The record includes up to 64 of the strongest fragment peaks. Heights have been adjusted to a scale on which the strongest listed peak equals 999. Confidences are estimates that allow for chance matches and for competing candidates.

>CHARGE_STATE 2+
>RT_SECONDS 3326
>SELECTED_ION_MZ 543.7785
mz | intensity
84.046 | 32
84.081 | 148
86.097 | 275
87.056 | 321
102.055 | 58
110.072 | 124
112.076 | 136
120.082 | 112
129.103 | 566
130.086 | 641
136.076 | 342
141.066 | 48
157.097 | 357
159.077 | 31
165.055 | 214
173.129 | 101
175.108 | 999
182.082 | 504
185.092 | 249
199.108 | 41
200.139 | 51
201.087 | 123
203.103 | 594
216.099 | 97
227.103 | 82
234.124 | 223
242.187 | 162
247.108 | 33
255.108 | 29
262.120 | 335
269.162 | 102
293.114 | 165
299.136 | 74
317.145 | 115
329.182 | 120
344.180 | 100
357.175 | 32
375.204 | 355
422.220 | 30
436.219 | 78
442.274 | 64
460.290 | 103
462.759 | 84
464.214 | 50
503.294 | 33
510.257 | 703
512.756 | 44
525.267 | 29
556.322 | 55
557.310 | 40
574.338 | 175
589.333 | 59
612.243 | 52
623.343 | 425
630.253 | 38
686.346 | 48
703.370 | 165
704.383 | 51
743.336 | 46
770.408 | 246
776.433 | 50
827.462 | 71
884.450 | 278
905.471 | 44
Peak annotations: 182.08: y1 | 510.26: y4 | 623.34: y5 | 770.41: y6 | 884.45: y7 | 203.10: b2 | 317.15: b3 | 464.21: b4 | 776.43: b7 | 905.47: b8 | 293.11: y2-H2O | 185.09: b2-H2O | 299.14: b3-H2O | 175.11: a2 | 436.22: a4 | 200.14: internal KA | 201.09: internal AE | 216.10: internal TN | 234.12: internal NF-CO | 242.19: internal IK | 262.12: internal NF | 329.18: internal KAE | 375.20: internal NFI | 460.29: internal FIKA | 84.05: imm E-H2O | 84.08: imm K-NH3 | 86.10: imm L/I | 87.06: imm N | 102.06: imm E | 120.08: imm F | 136.08: imm Y
Hits:
#1 TTNFIKAEY (99%)
Precursor error: +2.9 ppm; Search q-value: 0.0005; Protein: Immunoglobulin mu Fc receptor (FCMR, O60667); Location: 64-72; Species: Homo sapiens; Neutral mass: 1085.542 Da; Order taken from the database: K6-A7

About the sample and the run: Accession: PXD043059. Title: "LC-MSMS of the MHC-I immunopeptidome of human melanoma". The origin of the sample is Homo sapiens. Sample conditions: extract: MHC class I immunoprecipitated peptides. The peptides were analyzed without enzymatic digestion. Analysis was carried out on orbitrap.